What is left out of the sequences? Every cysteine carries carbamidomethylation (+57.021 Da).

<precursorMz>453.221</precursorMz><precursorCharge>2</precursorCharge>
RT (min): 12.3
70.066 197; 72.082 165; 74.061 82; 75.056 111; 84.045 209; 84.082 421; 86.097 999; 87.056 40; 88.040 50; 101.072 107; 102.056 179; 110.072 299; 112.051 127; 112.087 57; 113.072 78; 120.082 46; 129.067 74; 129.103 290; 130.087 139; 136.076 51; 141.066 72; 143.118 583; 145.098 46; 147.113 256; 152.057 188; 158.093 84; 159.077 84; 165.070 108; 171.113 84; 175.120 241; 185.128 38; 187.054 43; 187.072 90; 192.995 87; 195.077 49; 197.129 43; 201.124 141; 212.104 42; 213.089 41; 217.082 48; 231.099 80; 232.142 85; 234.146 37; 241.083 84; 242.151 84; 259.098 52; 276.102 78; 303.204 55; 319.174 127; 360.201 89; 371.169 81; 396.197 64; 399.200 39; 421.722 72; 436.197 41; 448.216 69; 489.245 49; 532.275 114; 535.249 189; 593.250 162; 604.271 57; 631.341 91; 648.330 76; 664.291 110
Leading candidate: GALASSEDR
Confidence: more likely than not, 75%
Could also be: QEEERSK (less likely, 5%)
Observed mass: 904.427 Da
Ions assigned, assuming the first:
70.066 197 [n/a]; 72.082 165 [n/a]; 74.061 82 [n/a]; 75.056 111 [n/a]; 84.045 209 [imm E-H2O]; 84.082 421 [n/a]; 86.097 999 [imm L/I]; 87.056 40 [n/a]; 88.040 50 [imm D]; 101.072 107 [a_2]; 102.056 179 [imm E]; 110.072 299 [n/a]; 112.051 127 [n/a]; 112.087 57 [imm R-NH3]; 113.072 78 [n/a]; 120.082 46 [n/a]; 129.067 74 [b_2]; 129.103 290 [n/a]; 130.087 139 [n/a]; 136.076 51 [n/a]; 141.066 72 [n/a]; 143.118 583 [n/a]; 145.098 46 [n/a]; 147.113 256 [n/a]; 152.057 188 [n/a]; 158.093 84 [y_1-NH3]; 159.077 84 [n/a]; 165.070 108 [n/a]; 171.113 84 [n/a]; 175.120 241 [y_1]; 185.128 38 [n/a]; 187.054 43 [n/a]; 187.072 90 [n/a]; 192.995 87 [n/a]; 195.077 49 [n/a]; 197.129 43 [n/a]; 201.124 141 [n/a]; 212.104 42 [n/a]; 213.089 41 [n/a]; 217.082 48 [n/a]; 231.099 80 [n/a]; 232.142 85 [n/a]; 234.146 37 [n/a]; 241.083 84 [n/a]; 242.151 84 [b_3]; 259.098 52 [n/a]; 276.102 78 [n/a]; 303.204 55 [n/a]; 319.174 127 [n/a]; 360.201 89 [n/a]; 371.169 81 [n/a]; 396.197 64 [n/a]; 399.200 39 [n/a]; 421.722 72 [n/a]; 436.197 41 [n/a]; 448.216 69 [n/a]; 489.245 49 [n/a]; 532.275 114 [n/a]; 535.249 189 [n/a]; 593.250 162 [y_5]; 604.271 57 [n/a]; 631.341 91 [n/a]; 648.330 76 [n/a]; 664.291 110 [y_6]

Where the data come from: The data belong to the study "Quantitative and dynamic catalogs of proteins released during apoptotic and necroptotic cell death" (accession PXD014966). Taxon: Homo sapiens. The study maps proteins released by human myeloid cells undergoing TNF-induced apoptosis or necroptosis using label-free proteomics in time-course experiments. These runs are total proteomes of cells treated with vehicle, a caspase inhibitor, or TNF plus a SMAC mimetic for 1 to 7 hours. Recorded for this sample: time: 1 h; method: label-free. The proteins had been digested by trypsin. Method used for fragmentation: HCD.